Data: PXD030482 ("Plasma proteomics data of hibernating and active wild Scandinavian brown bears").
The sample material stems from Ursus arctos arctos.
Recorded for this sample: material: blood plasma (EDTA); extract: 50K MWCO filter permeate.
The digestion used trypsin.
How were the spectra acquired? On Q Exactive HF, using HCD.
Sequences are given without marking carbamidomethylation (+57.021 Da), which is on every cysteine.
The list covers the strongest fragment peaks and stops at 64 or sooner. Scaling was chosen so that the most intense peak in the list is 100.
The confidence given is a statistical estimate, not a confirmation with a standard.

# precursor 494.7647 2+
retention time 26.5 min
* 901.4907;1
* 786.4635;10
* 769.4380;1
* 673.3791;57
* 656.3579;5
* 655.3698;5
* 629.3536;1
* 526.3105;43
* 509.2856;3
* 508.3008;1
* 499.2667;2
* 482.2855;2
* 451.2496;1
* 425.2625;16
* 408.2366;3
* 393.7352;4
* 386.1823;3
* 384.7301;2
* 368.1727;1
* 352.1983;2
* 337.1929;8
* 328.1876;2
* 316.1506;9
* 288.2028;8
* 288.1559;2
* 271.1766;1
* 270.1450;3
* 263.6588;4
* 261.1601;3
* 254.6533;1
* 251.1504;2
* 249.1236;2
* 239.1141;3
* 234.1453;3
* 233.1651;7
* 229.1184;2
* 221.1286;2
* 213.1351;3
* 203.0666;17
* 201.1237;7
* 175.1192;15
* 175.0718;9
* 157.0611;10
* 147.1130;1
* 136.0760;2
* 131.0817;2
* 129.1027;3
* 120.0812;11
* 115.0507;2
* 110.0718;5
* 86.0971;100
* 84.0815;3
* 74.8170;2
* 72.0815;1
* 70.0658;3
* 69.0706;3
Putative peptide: SDIFTHLR
Match confidence: 0.99
Chemical formula: C44H69N13O13
Error: +1.1 ppm
Share of listed intensity explained: 90%
Order taken from the database: none
Marked peaks: 175.1192 (y1), 288.2028 (y2), 425.2625 (y3), 526.3105 (y4), 263.6588 (y4^2), 673.3791 (y5), 337.1929 (y5^2), 786.4635 (y6), 393.7352 (y6^2), 901.4907 (y7), 451.2496 (y7^2), 203.0666 (b2), 316.1506 (b3), 271.1766 (y2-NH3), 408.2366 (y3-NH3), 508.3008 (y4-H2O), 509.2856 (y4-NH3), 254.6533 (y4-H2O^2), 655.3698 (y5-H2O), 656.3579 (y5-NH3), 328.1876 (y5-H2O^2), 769.4380 (y6-NH3), 384.7301 (y6-H2O^2), 175.0718 (a2), 288.1559 (a3), 201.1237 (int DI-CO), 221.1286 (int FT-CO), 229.1184 (int DI), 233.1651 (int IF-CO), 239.1141 (int TH), 249.1236 (int FT), 251.1504 (int HL), 261.1601 (int IF), 352.1983 (int THL), 368.1727 (int FTH-H2O), 386.1823 (int FTH), 499.2667 (int IFTH), 86.0971 (imm(L/I)), 110.0718 (imm(H)), 120.0812 (imm(F))